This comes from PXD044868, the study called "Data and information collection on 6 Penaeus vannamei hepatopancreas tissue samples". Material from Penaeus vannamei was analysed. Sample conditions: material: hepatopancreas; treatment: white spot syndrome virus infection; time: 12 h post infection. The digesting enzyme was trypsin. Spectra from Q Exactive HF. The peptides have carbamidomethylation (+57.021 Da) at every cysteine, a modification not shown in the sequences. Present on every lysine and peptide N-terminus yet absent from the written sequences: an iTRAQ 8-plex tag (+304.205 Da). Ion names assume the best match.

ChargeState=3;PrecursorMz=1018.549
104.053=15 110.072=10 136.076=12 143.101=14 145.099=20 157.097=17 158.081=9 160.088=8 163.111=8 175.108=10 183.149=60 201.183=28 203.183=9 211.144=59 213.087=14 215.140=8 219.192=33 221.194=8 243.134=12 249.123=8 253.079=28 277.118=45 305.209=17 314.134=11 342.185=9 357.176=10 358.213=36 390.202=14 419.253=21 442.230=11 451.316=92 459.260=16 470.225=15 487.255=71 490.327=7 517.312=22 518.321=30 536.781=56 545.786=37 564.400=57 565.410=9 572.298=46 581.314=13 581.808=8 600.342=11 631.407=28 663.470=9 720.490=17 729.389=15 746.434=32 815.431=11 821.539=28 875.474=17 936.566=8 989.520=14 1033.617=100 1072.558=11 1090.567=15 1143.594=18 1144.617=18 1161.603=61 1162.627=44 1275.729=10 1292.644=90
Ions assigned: 451.32: y1 +K | 564.40: y2 +I | 663.47: y3 +V | 720.49: y4 +G | 821.54: y5 +T | 936.57: y6 +D | 1033.62: y7 +P | 517.31: y7(2+) | 419.25: b1 +N | 518.32: b2 +V | 631.41: b3 +I | 746.43: b4 +D | 875.47: b5 +E | 989.52: b6 +N | 1090.57: b7 +T | 1161.60: b8 +A | 1292.64: b9 +M | 1072.56: b7-18 | 1143.59: b8-18 | 490.33: a2 | 157.10: internal GV | 183.15: internal PI-28 | 211.14: internal PI | 213.09: internal PD | 215.14: internal EI-28 | 243.13: internal EI | 249.12: internal FE-28 | 277.12: internal FE | 314.13: internal PDT | 342.19: internal MPI | 358.21: internal PIF | 390.20: internal IFE | 470.23: internal PDTGV | 487.26: internal PIFE | 600.34: internal PIFEI | 104.05: M immonium
Leading candidate: NVIDENTAMPIFEIEPDTGVIK 99%
Modifications: only the fixed ones; Molecular formula: C122[13C]14H221N31[15N]2O43S; Calculated mass: 3052.6252 Da; Explained intensity: 68%; Bond coverage: 16 of 21; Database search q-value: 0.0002; Protein match: Cj-cadherin (C7M84_005465, A0A3R7PST9); Position in protein: 286-307; Protein's organism: Penaeus vannamei